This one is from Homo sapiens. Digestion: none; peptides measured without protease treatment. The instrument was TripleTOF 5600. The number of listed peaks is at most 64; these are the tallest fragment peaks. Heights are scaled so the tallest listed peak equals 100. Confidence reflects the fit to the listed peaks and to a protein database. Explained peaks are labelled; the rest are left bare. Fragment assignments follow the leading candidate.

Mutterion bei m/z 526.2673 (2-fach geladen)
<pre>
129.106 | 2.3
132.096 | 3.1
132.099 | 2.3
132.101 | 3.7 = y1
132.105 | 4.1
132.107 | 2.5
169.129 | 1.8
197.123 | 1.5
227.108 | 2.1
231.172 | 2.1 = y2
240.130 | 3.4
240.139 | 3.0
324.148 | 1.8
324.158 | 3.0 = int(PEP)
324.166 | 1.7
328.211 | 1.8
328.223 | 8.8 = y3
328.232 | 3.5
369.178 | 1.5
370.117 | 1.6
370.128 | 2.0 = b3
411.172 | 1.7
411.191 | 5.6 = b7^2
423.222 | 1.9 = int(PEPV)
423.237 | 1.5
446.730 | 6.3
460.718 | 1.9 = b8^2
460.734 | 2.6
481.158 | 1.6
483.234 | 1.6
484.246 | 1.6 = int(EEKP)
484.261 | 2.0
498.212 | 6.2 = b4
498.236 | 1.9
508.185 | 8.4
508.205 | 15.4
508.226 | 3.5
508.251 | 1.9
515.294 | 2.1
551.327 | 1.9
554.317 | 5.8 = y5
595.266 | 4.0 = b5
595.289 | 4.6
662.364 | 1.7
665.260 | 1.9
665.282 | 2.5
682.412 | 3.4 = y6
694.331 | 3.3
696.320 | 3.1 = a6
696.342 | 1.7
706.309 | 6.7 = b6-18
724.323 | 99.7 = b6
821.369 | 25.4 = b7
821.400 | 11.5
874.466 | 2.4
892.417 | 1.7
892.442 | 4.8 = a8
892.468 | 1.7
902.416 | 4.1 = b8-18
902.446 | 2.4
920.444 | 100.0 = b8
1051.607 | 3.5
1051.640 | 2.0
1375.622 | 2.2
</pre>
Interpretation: [Gln->pyro-Glu]-QEEKPEPVL (90%)
Molecular formula: C47H74N10O17
Calculated mass: 1050.5233 Da
Mass error: -3.1 ppm
Share of listed intensity explained: 69%
Bonds covered: 6 of 8
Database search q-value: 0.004
Protein's organism: Homo sapiens